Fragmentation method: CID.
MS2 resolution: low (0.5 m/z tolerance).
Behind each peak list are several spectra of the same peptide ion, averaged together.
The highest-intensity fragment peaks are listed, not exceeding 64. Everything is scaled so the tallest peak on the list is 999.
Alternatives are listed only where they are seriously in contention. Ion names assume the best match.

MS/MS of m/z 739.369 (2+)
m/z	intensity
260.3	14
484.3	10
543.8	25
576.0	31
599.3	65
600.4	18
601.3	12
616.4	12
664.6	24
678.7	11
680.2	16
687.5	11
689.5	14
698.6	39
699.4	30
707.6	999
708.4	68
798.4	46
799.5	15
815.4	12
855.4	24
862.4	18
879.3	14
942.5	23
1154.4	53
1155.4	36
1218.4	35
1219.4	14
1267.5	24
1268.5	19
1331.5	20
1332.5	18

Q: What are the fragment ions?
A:
576.0 y10++
599.3 b5
798.4 b7 +QA
855.4 b8 +G
942.5 b9 +S
1218.4 b11 +M[Oxidation]E
1331.5 b12 +L
600.4 b5 iso1
799.5 b7 iso1
1219.4 b11 iso1
1332.5 b12 iso1

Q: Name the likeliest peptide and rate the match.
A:
  VIDRDQAGSM[Oxidation]ELK, near certain, 99%

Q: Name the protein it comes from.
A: Sulfate adenylyltransferase subunit 2 (cysD, P21156), residues 284 to 296.

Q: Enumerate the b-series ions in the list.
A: b5, b7, b8, b9, b11 and b12.

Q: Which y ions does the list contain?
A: y10.